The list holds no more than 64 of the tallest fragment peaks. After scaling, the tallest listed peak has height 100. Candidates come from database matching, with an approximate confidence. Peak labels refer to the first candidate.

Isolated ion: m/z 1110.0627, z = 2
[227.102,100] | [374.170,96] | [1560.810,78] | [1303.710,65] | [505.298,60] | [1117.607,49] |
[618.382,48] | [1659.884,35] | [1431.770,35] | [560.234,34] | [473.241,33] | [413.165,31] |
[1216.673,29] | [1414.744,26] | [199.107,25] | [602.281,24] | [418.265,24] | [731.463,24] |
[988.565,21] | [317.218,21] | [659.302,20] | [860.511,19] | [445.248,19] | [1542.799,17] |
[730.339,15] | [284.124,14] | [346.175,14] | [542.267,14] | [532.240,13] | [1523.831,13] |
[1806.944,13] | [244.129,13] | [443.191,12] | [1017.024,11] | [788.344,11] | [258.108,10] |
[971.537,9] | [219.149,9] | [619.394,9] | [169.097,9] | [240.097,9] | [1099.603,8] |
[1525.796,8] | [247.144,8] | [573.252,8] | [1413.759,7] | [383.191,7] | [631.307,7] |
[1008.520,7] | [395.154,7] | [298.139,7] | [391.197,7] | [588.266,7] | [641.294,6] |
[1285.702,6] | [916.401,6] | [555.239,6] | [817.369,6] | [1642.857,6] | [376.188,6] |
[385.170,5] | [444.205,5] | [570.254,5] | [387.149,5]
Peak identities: y3 317.22, y4 418.27, y5 505.30, y6 618.38, y7 731.46, y8 860.51, y9 988.57, y10 1117.61, y11 1216.67, y12 1303.71, y13 1431.77, y14 1560.81, y15 1659.88, y16 1806.94, y18^2 1017.02, b3 284.12, b4 413.17, b5 560.23, b6 659.30, b7 788.34, b8 916.40, y9-NH3 971.54, y10-H2O 1099.60, y12-H2O 1285.70, y13-H2O 1413.76, y13-NH3 1414.74, y14-H2O 1542.80, y15-NH3 1642.86, y18-NH3^2 1008.52, b4-H2O 395.15, b6-H2O 641.29, a4 385.17, a5 532.24, a6 631.31, AP internal 169.10, PE-CO internal 199.11, FV-CO internal 219.15, PE internal 227.10, EQ-H2O internal 240.10, FV internal 247.14, EQ internal 258.11, APE internal 298.14, PEF internal 374.17, EFV internal 376.19, EQE internal 387.15, VEQS internal 444.21, PEFV internal 473.24, PEFVE internal 602.28, PEFVEQ internal 730.34
Potential peptides:
1) DAPEFVEQSVEQEILSTGIK | near certain
Calculated monoisotopic mass: 2218.1005 Da
Explained intensity: 89%
Cleavages seen: 16 of 19
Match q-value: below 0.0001
From protein: ATP synthase subunit beta (PANT1444_LOCUS20575, A0A7S0I4T9)
Precursor neutral mass: 2218.111 Da
Residues whose order the peaks leave open: D1-A2, G18-K20

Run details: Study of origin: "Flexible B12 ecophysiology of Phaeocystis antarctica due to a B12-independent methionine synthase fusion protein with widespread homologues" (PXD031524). The sample was prepared from Phaeocystis antarctica. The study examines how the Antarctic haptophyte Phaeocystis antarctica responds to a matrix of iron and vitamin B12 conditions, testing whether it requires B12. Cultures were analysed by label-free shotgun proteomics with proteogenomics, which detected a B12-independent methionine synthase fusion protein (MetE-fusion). Protein cleavage by trypsin. Measured on Q Exactive.